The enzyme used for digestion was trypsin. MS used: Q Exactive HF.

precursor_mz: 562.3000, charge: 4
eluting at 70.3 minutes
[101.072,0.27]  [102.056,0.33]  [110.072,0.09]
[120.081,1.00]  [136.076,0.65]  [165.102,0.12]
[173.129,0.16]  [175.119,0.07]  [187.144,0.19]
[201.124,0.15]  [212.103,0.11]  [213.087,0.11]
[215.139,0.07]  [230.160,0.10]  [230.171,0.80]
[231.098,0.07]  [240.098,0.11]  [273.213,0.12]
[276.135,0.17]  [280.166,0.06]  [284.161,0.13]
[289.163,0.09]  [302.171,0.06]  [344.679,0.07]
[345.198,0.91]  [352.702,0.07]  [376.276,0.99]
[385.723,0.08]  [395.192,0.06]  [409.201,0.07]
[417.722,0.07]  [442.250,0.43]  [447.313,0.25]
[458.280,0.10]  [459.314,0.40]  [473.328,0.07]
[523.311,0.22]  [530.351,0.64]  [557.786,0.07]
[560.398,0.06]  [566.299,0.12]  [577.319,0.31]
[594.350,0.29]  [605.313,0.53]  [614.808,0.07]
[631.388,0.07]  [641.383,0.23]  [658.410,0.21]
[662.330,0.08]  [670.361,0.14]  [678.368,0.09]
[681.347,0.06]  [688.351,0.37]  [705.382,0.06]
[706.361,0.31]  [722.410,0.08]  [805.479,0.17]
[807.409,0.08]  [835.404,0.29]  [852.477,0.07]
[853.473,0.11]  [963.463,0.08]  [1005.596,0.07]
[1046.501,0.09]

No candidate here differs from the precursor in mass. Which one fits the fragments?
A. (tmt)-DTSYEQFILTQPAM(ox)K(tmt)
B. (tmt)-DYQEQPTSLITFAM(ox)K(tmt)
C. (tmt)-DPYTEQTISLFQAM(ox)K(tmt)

C, sequence (tmt)-DPYTEQTISLFQAM(ox)K(tmt). Matching the b and y ions to the spectrum gives 4 for A, 4 for B and 10 for C.

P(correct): 0.99
Interpreted peaks:
| m/z | ion |
|---|---|
| 101.072 | imm(Q) |
| 102.056 | imm(E) |
| 120.081 | imm(F) |
| 136.076 | imm(Y) |
| 173.129 | int IS-CO |
| 187.144 | int TI-CO |
| 201.124 | int IS |
| 213.087 | int TE-H2O |
| 215.139 | int TI |
| 230.171 | tag ion |
| 231.098 | int TE |
| 276.135 | int FQ |
| 284.161 | int TIS-H2O |
| 289.163 | y(3)-NH3^2+ |
| 302.171 | int TIS |
| 345.198 | b(1) |
| 376.276 | y(1) |
| 442.250 | b(2) |
| 459.314 | y(2)-CH4SO |
| 523.311 | y(2) |
| 530.351 | y(3)-CH4SO |
| 577.319 | a(3) |
| 594.350 | y(3) |
| 605.313 | b(3) |
| 658.410 | y(4)-CH4SO |
| 678.368 | a(4) |
| 688.351 | b(4)-H2O |
| 705.382 | y(4)-NH3 |
| 706.361 | b(4) |
| 722.410 | y(4) |
| 805.479 | y(5)-CH4SO |
| 807.409 | a(5) |
| 835.404 | b(5) |
| 963.463 | b(6) |
| 1005.596 | y(7)-CH4SO |
| 1046.501 | b(7)-H2O |